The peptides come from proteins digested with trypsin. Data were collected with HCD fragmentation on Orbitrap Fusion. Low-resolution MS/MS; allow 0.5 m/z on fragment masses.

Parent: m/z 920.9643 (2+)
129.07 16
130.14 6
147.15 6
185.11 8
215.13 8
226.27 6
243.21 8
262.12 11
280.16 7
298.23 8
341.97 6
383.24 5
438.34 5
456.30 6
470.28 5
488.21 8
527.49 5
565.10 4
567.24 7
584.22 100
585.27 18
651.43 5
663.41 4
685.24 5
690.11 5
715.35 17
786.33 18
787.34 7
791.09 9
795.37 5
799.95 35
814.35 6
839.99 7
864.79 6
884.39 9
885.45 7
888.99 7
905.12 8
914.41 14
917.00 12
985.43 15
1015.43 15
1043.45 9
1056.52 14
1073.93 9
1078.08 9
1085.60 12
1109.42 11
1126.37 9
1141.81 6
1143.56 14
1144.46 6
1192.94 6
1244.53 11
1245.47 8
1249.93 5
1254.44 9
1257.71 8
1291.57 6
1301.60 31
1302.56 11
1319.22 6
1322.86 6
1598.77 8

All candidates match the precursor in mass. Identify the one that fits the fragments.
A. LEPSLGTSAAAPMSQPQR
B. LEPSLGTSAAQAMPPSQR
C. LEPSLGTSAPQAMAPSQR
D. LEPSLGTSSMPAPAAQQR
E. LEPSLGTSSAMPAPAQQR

Which one? B, LEPSLGTSAAQAMPPSQR.

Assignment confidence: 0.99
Marked peaks:
y5: 584.22
y16 2+: 799.95
y13: 1301.60
y7: 786.33
y5 isotope: 585.27
y6: 715.35
y9: 985.43
y10: 1056.52
y8: 914.41
y11: 1143.56
y13 isotope: 1302.56
y12: 1244.53
b12-NH3: 1109.42
y16-H2O 2+: 791.09
b13: 1257.71
y16: 1598.77
y12 isotope: 1245.47
b2: 243.21
a2: 215.13
y7 isotope: 787.34
y5-NH3: 567.24
y11 isotope: 1144.46
y13 2+: 651.43
y4-NH3: 470.28